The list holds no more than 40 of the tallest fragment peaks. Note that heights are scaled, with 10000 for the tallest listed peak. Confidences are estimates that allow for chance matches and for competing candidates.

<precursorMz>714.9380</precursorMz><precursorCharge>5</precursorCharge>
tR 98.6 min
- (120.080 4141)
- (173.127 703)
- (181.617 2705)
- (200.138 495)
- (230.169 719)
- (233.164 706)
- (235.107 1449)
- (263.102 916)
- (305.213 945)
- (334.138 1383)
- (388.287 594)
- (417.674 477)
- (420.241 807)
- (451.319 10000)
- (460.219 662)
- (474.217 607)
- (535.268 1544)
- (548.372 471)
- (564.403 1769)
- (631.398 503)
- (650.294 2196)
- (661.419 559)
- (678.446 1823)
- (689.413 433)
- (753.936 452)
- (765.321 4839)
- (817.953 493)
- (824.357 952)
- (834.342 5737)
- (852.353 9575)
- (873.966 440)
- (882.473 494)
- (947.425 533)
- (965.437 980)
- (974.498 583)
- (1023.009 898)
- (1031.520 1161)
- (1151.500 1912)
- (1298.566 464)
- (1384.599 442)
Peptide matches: {"[+304.2071]-DDDDSIADFLNS[+79.9663]DEEEDRVSLQNLK[+304.2071]": "98%"}
Modified residues: a TMTpro tag on the N-terminus, phosphorylation on S12 and a TMTpro tag on K25
Calculated monoisotopic mass: 3569.6544 Da
Mass error: -0.2 ppm
Matched intensity: 84%
Bonds covered: 14 of 24
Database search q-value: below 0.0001
Source protein: Zinc finger HIT domain-containing protein 3 (ZNHIT3, Q15649)
Organism: Homo sapiens
Order taken from the database: A7-D8, L10-D13, E15-D17, R18-Q22
Annotation:
| m/z | ion |
|---|---|
| 451.319 | y1 |
| 852.353 | b5 |
| 834.342 | b5-H2O |
| 765.321 | b4 |
| 120.080 | immonium F |
| 650.294 | b3 |
| 1151.500 | b8 |
| 678.446 | y3 |
| 564.403 | y2 |
| 535.268 | b2 |
| 235.107 | int(DF-CO) |
| 334.138 | int(ADF) |
| 1031.520 | y15-H3PO4 2+ |
| 965.437 | b6 |
| 824.357 | a5 |
| 305.213 | tag ion |
| 263.102 | int(DF) |
| 420.241 | b1 |
| 974.498 | y14-H3PO4 2+ |
| 661.419 | y3-NH3 |
| 947.425 | b6-H2O |
| 631.398 | y8 2+ |
| 882.473 | y12 2+ |
| 817.953 | y11 2+ |
| 1298.566 | b9 |
| 873.966 | y12-NH3 2+ |

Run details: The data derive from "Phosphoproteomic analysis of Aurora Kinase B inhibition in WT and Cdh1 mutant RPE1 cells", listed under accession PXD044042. Sample: Homo sapiens. Sample details: strain: RPE1; material: cells; tmt mix: wild type and Cdh1 mutant, barasertib and untreated. Proteolysis: trypsin. Which instrument and fragmentation? Orbitrap Eclipse and HCD.